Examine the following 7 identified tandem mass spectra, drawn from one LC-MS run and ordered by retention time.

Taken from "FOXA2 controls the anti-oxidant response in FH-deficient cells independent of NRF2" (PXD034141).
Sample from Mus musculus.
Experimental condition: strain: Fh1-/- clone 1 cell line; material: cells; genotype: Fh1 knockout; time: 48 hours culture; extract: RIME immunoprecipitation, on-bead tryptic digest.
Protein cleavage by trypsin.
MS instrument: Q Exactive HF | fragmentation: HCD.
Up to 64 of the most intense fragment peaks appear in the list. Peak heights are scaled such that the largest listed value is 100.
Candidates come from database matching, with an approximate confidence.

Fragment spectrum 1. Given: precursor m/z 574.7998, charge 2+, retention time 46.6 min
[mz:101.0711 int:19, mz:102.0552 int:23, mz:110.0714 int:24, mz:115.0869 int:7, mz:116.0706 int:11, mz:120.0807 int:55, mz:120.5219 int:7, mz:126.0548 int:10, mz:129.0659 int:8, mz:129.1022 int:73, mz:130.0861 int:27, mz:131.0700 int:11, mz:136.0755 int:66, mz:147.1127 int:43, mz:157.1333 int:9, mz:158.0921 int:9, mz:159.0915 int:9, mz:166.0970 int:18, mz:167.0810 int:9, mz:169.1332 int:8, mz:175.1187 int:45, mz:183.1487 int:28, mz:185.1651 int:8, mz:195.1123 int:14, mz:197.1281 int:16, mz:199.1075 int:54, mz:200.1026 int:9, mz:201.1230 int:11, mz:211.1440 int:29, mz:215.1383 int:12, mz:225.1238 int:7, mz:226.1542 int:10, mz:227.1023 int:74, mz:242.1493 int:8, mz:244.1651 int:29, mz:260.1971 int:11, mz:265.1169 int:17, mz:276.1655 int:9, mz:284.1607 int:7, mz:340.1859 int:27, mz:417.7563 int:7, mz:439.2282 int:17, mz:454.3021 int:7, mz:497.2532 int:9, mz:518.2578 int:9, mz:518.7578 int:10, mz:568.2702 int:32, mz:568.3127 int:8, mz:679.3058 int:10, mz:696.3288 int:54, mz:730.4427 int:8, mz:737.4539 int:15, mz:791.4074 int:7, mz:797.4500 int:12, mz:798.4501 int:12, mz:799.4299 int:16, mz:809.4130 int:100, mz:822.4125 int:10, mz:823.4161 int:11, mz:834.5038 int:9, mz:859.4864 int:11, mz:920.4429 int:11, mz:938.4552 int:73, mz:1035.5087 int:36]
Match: LPELQEYTR
How sure: very high, 99%
Other candidates: -
Formula: C51H81N13O17; Error: -2.0 ppm; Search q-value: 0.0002; Protein match: Surfeit locus protein 2 (Surf2, P09926); Species: Mus musculus
Peak annotations:
immonium Q 101.0711
immonium E 102.0552
immonium Y 136.0755
y_1-NH3 158.0921
y_1 175.1187
a_2 183.1487
int. PE-CO 199.1075
b_2 211.1440
int. PE 227.1023
int. LQ 242.1493
int. YT 265.1169
y_2 276.1655
b_3 340.1859
y_3 439.2282
y_8++ 518.2578
y_8++ 13C 518.7578
y_4 568.2702
y_5-NH3 679.3058
y_5 696.3288
y_6-H2O 791.4074
y_6 809.4130
y_7-H2O 920.4429
y_7 938.4552
y_8 1035.5087

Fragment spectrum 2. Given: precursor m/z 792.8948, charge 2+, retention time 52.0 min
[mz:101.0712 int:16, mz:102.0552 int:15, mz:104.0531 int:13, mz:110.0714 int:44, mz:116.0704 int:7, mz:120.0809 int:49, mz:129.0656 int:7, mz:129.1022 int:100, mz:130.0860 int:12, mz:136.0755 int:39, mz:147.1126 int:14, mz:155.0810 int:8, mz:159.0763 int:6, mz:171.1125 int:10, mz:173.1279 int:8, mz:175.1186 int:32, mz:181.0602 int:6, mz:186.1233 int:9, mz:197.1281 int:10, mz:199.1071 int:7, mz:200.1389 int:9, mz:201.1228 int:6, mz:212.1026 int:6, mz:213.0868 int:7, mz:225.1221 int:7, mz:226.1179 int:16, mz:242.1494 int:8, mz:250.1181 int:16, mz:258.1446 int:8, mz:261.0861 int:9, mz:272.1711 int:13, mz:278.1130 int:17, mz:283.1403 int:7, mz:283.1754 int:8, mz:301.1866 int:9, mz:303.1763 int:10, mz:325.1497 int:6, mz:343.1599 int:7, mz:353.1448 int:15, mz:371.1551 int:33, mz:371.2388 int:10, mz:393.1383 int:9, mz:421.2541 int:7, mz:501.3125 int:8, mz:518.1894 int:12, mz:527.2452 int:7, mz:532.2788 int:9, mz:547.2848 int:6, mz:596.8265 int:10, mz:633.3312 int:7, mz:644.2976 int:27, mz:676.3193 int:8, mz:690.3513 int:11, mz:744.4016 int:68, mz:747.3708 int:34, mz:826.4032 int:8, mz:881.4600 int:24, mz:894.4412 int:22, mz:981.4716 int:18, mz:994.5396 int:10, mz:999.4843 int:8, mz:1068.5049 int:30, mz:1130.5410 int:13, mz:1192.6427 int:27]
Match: NYDPTLHPFEVPR
How sure: very high, 99%
Other candidates: -
Formula: C73H105N19O21; Error: +1.1 ppm; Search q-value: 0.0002; Protein match: DDB1- and CUL4-associated factor 13 (Dcaf13, Q6PAC3); Species: Mus musculus
Peak annotations:
immonium E 102.0552
immonium H 110.0714
immonium F 120.0809
immonium Y 136.0755
y_1 175.1186
a_2 250.1181
b_2-NH3 261.0861
y_2 272.1711
b_2 278.1130
y_3 371.2388
b_3 393.1383
y_10++ 596.8265
y_6 744.4016
y_7 881.4600
y_8 994.5396
y_10 1192.6427
Probable second peptide in the scan: QTSAMSSFGGTGGGSVR [z=2] - y_6 532.2788, y_7 633.3312, y_8 690.3513, y_9 747.3708, y_10 894.4412, y_11 981.4716, y_12 1068.5049

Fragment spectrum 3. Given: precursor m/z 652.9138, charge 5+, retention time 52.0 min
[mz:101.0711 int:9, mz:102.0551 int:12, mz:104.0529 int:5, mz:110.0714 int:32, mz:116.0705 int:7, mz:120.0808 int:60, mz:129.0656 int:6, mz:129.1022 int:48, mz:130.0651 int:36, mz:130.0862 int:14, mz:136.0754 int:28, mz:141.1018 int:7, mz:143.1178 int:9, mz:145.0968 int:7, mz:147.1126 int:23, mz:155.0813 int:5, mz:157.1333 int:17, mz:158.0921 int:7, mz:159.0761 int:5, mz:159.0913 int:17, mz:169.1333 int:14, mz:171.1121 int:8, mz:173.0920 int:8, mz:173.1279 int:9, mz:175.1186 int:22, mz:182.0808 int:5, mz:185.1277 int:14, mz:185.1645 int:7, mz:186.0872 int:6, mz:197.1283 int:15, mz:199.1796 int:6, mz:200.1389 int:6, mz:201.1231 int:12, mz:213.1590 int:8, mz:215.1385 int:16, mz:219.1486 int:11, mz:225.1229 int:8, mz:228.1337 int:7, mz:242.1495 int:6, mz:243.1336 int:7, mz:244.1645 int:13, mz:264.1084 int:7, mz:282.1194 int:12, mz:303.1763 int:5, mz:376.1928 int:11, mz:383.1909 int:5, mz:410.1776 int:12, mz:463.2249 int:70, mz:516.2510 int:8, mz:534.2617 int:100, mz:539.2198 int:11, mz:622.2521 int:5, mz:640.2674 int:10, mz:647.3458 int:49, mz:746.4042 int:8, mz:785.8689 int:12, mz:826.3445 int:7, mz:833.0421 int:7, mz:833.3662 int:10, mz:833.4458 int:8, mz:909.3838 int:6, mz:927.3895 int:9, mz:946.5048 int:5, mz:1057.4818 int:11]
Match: SGHQETWTPVADFTHHSHTASLSVLASNSR
How sure: high, 90%
Other candidates: -
Formula: C140H210N44O47; Error: -2.1 ppm; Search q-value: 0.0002; Protein match: p21-activated protein kinase-interacting protein 1 (Pak1ip1, Q9DCE5); Species: Mus musculus
Peak annotations:
immonium Q 101.0711
immonium E 102.0551
immonium H 110.0714
immonium F 120.0808
int. VA-CO 143.1178
int. TA-CO 145.0968
int. TA-H2O 155.0813
int. LA-CO 157.1333
y_1-NH3 158.0921
int. AS 159.0761
immonium W 159.0913
int. PV-CO 169.1333
int. VA 171.1121
int. TA 173.0920
int. SL-CO 173.1279
y_1 175.1186
int. LA 185.1277
int. VL-CO 185.1645
int. PV 197.1283
int. SL 201.1231
int. VL 213.1590
b_3-H2O 264.1084
b_3 282.1194
y_3 376.1928
int. PVAD 383.1909
b_4 410.1776
y_4 463.2249
y_5-H2O 516.2510
y_5 534.2617
b_5 539.2198
b_6-H2O 622.2521
b_6 640.2674
y_6 647.3458
b_7 826.3445
y_8 833.4458
b_8-H2O 909.3838
b_8 927.3895

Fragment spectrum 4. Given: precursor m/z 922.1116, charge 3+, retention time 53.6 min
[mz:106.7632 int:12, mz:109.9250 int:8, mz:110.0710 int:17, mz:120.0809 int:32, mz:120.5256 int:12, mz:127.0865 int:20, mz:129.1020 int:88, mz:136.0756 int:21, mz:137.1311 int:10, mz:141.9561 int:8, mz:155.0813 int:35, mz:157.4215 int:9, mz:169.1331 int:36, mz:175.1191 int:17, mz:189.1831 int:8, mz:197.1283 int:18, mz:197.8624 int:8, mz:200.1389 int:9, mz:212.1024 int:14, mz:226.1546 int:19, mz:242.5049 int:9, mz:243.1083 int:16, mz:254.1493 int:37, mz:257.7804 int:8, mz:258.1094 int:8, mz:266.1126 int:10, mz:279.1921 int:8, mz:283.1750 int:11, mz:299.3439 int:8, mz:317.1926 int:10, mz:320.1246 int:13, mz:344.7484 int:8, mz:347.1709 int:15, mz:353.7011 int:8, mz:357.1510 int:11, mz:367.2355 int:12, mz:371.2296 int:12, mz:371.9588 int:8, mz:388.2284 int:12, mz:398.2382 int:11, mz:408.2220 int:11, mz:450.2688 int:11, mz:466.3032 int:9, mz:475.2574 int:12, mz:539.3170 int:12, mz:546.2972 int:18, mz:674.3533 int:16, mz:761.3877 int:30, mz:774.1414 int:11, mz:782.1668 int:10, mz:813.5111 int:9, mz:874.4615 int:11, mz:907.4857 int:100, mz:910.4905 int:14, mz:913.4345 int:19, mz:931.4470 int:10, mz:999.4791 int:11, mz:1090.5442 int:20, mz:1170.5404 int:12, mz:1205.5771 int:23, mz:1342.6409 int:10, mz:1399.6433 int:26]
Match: ATGPVLTVGEGYGYGHDSELSQASAAAR
How sure: high, 90%
Other candidates: -
Formula: C118H182N34O43; Error: +1.1 ppm; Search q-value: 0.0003
Peak annotations:
immonium H 110.0710
immonium Y 136.0756
b_2-H2O 155.0813
y_1 175.1191
b_3-H2O 212.1024
int. GPV 254.1493
y_3 317.1926
int. GPVL 367.2355
int. LTVG 371.2296
y_4 388.2284
b_5-H2O 408.2220
y_5 475.2574
b_6 539.3170
y_6 546.2972
y_7 674.3533
y_8 761.3877
y_9 874.4615
b_10-H2O 907.4857
y_11 1090.5442
y_12 1205.5771
y_13 1342.6409
y_14 1399.6433

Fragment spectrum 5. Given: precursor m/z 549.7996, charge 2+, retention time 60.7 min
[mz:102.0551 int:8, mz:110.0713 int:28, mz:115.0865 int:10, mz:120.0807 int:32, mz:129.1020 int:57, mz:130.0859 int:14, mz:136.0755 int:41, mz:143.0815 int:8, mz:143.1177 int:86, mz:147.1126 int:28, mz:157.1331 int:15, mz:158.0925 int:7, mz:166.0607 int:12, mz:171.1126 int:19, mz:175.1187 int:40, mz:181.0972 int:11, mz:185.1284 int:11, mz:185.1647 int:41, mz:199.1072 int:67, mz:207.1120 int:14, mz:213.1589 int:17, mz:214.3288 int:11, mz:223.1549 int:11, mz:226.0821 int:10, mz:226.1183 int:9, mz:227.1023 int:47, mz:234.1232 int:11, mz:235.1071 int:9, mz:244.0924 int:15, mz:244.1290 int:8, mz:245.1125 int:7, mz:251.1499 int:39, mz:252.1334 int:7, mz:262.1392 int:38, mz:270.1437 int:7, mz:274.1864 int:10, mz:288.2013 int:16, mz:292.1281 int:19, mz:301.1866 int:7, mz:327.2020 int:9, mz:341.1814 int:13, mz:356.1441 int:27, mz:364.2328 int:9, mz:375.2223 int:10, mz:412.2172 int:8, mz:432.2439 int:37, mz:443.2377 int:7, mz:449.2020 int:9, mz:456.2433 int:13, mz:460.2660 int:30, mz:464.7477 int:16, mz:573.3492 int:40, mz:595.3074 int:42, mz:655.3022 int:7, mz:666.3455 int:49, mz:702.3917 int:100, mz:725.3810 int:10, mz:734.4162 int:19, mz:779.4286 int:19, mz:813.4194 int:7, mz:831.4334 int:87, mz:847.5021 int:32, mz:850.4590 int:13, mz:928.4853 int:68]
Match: GLPEELWVR
How sure: very high, 99%
Other candidates: -
Formula: C51H79N13O14; Error: -2.1 ppm; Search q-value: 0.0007; Protein match: HEAT repeat-containing protein 1 (Heatr1, G3X9B1); Species: Mus musculus
Peak annotations:
immonium E 102.0551
a_2 143.1177
y_1-NH3 158.0925
b_2 171.1126
y_1 175.1187
y_2 274.1864
int. PEE 356.1441
y_3-NH3 443.2377
y_3 460.2660
y_7++ 464.7477
y_4 573.3492
int. PEELW 655.3022
y_5 702.3917
y_6-H2O 813.4194
y_6 831.4334
y_7 928.4853

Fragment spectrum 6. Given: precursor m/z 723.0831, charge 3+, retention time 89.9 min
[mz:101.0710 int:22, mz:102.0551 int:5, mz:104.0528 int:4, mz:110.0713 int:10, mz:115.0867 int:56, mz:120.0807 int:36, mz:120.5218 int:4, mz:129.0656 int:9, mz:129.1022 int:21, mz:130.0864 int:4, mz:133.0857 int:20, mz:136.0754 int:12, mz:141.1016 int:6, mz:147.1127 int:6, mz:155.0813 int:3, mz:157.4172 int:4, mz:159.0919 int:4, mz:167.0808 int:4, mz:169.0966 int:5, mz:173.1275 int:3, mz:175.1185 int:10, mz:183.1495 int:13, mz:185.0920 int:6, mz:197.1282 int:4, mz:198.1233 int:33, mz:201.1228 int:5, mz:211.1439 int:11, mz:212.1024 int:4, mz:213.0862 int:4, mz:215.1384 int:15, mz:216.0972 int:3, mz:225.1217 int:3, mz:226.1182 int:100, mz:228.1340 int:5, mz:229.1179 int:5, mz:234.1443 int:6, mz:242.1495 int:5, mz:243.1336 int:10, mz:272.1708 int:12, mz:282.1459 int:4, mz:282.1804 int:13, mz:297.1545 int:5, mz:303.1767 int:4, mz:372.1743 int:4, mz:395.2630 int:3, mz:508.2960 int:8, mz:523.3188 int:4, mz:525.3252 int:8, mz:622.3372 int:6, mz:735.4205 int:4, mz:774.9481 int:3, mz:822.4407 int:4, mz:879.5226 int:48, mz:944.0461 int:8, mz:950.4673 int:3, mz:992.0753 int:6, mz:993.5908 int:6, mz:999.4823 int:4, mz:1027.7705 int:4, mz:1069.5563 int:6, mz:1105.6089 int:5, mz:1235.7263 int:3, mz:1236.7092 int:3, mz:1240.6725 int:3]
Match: (ac)-AAPQPLALQLEQLLNPRPR
How sure: high, 90%
Other candidates: -
Formula: C97H163N29O27; Error: +0.1 ppm; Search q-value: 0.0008; Protein match: Protein AATF (Aatf, Q9JKX4); Species: Mus musculus
Peak annotations:
immonium Q 101.0710
immonium E 102.0551
b_2-H2O 167.0808
y_1 175.1185
b_2 185.0920
y_2 272.1708
b_3 282.1459
y_4-NH3 508.2960
y_4 525.3252
y_5-NH3 622.3372
y_6-NH3 735.4205
y_15++ 879.5226
y_17++ 992.0753
y_8 993.5908
y_9-NH3 1105.6089
y_10 1235.7263

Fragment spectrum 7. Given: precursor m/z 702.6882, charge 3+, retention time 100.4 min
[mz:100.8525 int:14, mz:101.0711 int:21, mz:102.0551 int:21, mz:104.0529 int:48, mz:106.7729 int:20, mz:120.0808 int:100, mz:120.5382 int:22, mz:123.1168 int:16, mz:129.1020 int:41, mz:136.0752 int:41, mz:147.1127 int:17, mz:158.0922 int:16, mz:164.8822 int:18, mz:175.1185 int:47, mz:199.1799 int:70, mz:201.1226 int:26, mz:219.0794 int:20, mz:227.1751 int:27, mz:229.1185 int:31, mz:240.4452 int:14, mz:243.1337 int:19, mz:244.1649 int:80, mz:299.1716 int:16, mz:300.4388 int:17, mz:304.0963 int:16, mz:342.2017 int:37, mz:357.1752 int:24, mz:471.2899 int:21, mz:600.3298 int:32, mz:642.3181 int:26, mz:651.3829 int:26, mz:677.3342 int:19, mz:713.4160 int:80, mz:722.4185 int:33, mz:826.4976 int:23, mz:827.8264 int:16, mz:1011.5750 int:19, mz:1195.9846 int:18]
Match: ILDMGFADTMNAIIENLPK
How sure: very high, 99%
Other candidates: -
Formula: C93H152N22O29S2; Error: -5.2 ppm; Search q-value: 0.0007; Protein match: Probable ATP-dependent RNA helicase DDX10 (Ddx10, Q80Y44); Species: Mus musculus
Peak annotations:
immonium E 102.0551
immonium M 104.0529
immonium F 120.0808
y_1-H2O 129.1020
y_1 147.1127
a_2 199.1799
int. LD-CO 201.1226
b_2 227.1751
int. LD 229.1185
int. IE 243.1337
y_2 244.1649
int. NAI 299.1716
int. DMG 304.0963
b_3 342.2017
int. IEN 357.1752
y_4 471.2899
y_5 600.3298
b_6 677.3342
y_6 713.4160
y_7 826.4976
y_9 1011.5750